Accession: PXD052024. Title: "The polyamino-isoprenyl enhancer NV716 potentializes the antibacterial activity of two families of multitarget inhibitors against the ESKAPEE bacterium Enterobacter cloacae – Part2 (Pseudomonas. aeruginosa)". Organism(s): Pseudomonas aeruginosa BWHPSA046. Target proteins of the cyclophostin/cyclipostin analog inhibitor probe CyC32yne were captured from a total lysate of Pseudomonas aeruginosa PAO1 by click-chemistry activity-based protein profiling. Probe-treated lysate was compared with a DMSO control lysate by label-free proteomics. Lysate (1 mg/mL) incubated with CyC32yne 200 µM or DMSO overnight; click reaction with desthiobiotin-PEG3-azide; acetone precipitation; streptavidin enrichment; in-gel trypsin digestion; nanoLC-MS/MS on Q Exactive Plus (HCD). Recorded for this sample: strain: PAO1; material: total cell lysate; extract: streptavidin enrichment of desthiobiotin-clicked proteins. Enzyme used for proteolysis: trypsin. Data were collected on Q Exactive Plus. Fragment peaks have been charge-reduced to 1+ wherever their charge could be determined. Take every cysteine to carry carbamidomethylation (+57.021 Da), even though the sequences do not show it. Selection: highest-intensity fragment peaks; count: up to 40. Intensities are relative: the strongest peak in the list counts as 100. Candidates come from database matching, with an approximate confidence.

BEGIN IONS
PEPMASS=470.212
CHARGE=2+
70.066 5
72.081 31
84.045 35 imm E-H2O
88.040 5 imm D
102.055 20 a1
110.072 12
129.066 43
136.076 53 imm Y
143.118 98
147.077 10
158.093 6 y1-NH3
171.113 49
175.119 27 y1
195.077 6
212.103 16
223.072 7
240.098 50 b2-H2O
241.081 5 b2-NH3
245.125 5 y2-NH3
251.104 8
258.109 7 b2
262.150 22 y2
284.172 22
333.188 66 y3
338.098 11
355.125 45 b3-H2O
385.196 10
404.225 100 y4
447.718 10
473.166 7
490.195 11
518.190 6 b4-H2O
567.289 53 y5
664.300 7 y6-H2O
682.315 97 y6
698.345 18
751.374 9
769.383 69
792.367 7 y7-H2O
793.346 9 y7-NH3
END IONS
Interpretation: EQDYAASR
Probability: 99%
Elemental formula: C38H58N12O16
Intensity explained: 58%
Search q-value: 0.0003
Measured neutral mass: 938.409 Da